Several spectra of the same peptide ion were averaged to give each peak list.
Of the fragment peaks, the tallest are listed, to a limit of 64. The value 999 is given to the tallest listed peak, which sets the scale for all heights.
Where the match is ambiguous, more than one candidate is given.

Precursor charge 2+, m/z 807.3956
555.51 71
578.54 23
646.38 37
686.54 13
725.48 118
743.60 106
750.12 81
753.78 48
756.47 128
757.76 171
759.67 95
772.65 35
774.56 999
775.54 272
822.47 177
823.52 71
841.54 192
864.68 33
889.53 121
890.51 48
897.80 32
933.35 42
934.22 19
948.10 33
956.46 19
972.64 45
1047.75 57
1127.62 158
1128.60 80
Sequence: LMELHTDPKEESGK 0.60; else anything else 0.40
Assigned peaks:
555.51 71 y10-H2O 2+
578.54 23 n/a
646.38 37 n/a
686.54 13 n/a
725.48 118 b6
743.60 106 n/a
750.12 81 n/a
753.78 48 n/a
756.47 128 y7-H2O
757.76 171 n/a
759.67 95 n/a
772.65 35 n/a
774.56 999 y7
775.54 272 y7 M+1
822.47 177 b7-H2O
823.52 71 b7-H2O M+1
841.54 192 n/a
864.68 33 n/a
889.53 121 y8
890.51 48 y8 M+1
897.80 32 n/a
933.35 42 n/a
934.22 19 n/a
948.10 33 n/a
956.46 19 n/a
972.64 45 y9-H2O
1047.75 57 b9-H2O
1127.62 158 y10
1128.60 80 y10 M+1

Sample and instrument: Sample species: Plasmodium falciparum. The experiment used CID for fragmentation. The fragment scans are low resolution (about ±0.5 m/z).